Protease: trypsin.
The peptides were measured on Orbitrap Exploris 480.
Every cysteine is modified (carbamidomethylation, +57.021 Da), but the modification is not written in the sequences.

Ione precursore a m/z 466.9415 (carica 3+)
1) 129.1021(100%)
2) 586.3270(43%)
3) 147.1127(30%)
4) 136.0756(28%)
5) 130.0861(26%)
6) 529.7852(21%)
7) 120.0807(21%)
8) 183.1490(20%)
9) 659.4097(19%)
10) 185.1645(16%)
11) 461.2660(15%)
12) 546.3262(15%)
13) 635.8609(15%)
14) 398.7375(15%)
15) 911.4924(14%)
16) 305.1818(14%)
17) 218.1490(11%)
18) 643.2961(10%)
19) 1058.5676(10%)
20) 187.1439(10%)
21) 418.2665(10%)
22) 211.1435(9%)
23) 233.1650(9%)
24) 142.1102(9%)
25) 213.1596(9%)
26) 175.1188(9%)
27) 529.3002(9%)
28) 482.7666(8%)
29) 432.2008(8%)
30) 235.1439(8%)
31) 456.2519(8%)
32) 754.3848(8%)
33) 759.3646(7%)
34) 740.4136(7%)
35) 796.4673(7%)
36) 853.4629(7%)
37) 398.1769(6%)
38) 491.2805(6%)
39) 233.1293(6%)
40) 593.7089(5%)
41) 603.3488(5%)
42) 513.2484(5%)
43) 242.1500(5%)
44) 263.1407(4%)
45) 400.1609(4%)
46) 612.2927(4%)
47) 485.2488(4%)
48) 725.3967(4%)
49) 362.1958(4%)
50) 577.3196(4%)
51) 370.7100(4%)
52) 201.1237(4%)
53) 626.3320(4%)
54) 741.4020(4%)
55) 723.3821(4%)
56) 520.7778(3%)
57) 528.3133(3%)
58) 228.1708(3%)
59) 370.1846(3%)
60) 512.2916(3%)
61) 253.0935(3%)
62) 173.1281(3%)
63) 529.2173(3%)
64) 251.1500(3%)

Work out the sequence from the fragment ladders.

Precursor: m/z 466.9415; charge: 3+; neutral mass: 1397.803 Da.

y ladder, starting at 19.018 for water plus a proton, read from the C-terminus:
y1 147.1127: +128.0949 = K
y2 218.1490: +71.0363 = A
y3 305.1818: +87.0328 = S
y4 418.2665: +113.0847 = L/I
y5 546.3262: +128.0597 = Q
y6 659.4097: +113.0835 = L/I
y7 796.4673: +137.0576 = H
y8 911.4924: +115.0251 = D
y9 1058.5676: +147.0752 = F
Remainder from the last y ion to MH+: 340.24 = a stretch that the mass alone does not identify

b series read N-terminus first; origin at a proton (1.007):
b2 228.1708: +227.1635 = maybe K + V; order not shown
b(n) 603.3488: +375.1780 = a stretch that the mass alone does not identify
b(n) 740.4136: +137.0648 = H

Between the cleavages of b 228.1708 and y 1058.5676, by the precursor mass: 113.08 = L/I

From these steps alone: (227.1635 Da)LFDHLQLSAK. L is written for L/I.

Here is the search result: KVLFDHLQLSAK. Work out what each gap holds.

KV weighs 227.163, for the gap of 227.1635.
Whole peptide: calculated 1397.803 Da, measured 1397.803.

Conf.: 99%
Interpreted peaks: 120.0807 F immonium, 129.1021 y1-18, 130.0861 y1-17, 147.1127 y1, 185.1645 VL-28 internal, 201.1237 y2-17, 211.1435 b2-17, 213.1596 VL internal, 218.1490 y2, 228.1708 b2, 242.1500 LQ internal, 251.1500 HL internal, 253.0935 DH internal, 305.1818 y3, 362.1958 b6-17^2, 370.7100 b6^2, 398.7375 y7^2, 400.1609 FDH internal, 418.2665 y4, 456.2519 y8^2, 461.2660 p-17^3, 482.7666 b8-17^2, 491.2805 b8^2, 513.2484 LFDH internal, 520.7778 y9-18^2, 528.3133 y5-18, 529.3002 y5-17, 529.7852 y9^2, 546.3262 y5, 577.3196 y10-18^2, 586.3270 y10^2, 603.3488 b5, 635.8609 y11^2, 659.4097 y6, 723.3821 b6-17, 740.4136 b6, 796.4673 y7, 911.4924 y8, 1058.5676 y9